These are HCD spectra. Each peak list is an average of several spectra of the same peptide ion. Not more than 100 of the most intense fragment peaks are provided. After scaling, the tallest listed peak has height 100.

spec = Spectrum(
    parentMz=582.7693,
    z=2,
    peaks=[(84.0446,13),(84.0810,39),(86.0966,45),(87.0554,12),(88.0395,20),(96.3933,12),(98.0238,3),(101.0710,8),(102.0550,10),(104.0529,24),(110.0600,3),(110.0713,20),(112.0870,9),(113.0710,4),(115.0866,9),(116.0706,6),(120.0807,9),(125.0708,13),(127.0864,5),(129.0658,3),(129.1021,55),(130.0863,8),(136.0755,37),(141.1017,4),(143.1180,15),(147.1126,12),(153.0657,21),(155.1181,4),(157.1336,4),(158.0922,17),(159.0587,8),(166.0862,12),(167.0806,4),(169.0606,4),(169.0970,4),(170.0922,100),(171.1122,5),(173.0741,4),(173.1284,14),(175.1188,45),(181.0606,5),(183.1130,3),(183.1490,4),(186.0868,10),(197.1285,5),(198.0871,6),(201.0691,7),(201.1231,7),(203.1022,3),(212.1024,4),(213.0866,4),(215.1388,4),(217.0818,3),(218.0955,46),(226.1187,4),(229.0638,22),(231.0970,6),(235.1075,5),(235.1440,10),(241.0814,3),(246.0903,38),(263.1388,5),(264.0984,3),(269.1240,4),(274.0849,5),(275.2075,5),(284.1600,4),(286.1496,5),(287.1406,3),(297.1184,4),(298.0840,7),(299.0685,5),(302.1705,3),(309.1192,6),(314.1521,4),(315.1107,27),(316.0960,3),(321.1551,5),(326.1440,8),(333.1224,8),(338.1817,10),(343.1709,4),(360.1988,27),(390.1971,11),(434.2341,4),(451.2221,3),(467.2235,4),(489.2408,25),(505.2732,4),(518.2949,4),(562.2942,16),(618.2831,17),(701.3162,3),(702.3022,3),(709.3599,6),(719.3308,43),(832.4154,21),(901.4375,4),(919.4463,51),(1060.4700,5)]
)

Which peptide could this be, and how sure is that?
* NMSLTEEGQR, 99%

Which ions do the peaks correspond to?
imm(E-H2O) 84.0446, imm(L/I) 86.0966, a1 87.0554, imm(Q) 101.0710, imm(E) 102.0550, imm(M) 104.0529, imm(R-NH3) 112.0870, y1-NH3 158.0922, int(SL-CO) 173.1284, y1 175.1188, int(SL-H2O) 183.1130, int(GQ) 186.0868, int(LT-H2O) 197.1285, int(SL) 201.1231, int(TE-CO) 203.1022, int(TE-H2O) 213.0866, int(LT) 215.1388, a2 218.0955, b2-NH3 229.0638, int(TE) 231.0970, b2 246.0903, int(SLT-H2O) 284.1600, y2-NH3 286.1496, int(SLT) 302.1705, b3-H2O 315.1107, b3-NH3 316.0960, b3 333.1224, y3-NH3 343.1709, y3 360.1988, y8-H2O++ 451.2221, y4 489.2408, y5 618.2831, y6-H2O 701.3162, y6-NH3 702.3022, y6 719.3308, y7 832.4154, y8-H2O 901.4375, y8 919.4463